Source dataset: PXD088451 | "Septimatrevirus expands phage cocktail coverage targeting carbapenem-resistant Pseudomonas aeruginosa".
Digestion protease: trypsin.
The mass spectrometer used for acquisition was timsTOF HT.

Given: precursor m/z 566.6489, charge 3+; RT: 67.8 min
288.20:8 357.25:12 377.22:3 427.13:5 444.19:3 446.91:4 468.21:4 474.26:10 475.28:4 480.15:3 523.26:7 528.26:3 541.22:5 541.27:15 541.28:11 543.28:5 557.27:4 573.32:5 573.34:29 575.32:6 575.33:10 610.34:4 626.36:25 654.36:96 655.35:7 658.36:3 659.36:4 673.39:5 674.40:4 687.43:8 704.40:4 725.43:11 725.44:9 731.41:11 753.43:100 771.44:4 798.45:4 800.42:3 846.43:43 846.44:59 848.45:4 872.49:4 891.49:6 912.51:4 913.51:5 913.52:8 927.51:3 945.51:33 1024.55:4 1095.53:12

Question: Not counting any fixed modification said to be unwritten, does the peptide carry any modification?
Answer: Yes: deamidation on N9.

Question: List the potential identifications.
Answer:
#1 DRPATLVVN[Deamidated]GVSMPLK: 99%

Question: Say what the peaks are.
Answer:
ion	m/z
y3	357.25
b7++	377.22
b5-H2O	523.26
b5	541.27
y5	575.32
a6	626.36
b6	654.36
y6	674.40
a7	725.43
y7	731.41
b7	753.43
y8	846.44
y9-H2O	927.51
y9	945.51
b10	1024.55

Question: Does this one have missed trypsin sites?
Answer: No missed cleavages.

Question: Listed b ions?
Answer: b5, b6, b7 and b10.

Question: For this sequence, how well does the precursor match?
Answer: Compared with the calculated m/z (566.6467), the error amounts to +3.9 ppm.

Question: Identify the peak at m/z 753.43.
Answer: The signal at m/z 753.43 is annotated b7: the first 7 residues (DRPATLV), charge 1+.